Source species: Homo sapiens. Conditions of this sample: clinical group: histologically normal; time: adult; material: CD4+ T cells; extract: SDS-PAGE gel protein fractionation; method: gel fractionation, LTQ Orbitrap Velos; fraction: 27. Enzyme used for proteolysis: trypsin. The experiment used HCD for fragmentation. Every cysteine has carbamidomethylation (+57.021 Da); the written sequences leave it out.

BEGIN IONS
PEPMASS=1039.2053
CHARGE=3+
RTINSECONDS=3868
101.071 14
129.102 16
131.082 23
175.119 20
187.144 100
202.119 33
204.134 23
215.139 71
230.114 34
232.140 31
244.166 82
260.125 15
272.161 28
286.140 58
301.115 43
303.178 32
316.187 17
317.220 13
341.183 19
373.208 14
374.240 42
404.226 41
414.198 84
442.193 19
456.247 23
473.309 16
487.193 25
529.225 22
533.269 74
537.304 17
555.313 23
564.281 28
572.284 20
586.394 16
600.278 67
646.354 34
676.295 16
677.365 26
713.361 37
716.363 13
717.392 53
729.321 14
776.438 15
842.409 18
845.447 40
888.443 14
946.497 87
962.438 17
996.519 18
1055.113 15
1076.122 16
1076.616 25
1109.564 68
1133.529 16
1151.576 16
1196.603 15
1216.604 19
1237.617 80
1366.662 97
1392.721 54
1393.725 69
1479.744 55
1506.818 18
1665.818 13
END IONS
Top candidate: KSQPDLPISKIDQWLEQYTQAIETAGR (99%)
Modified residues: none | Theoretical neutral mass: 3114.5986 Da | Precursor error: -1.4 ppm | Intensity explained: 37% | Bonds covered: 14 of 26 | Measured neutral mass: 3114.594 Da
Peak labels:
175.119	y1
232.140	y2
303.178	y3
404.226	y4
533.269	y5
646.354	y6
717.392	y7
845.447	y8
946.497	y9
1109.564	y10
1237.617	y11
1366.662	y12
1479.744	y13
1665.818	y14
888.443	y15-H2O^2+
1076.616	b10-H2O
230.114	int. TAG
101.071	imm(Q)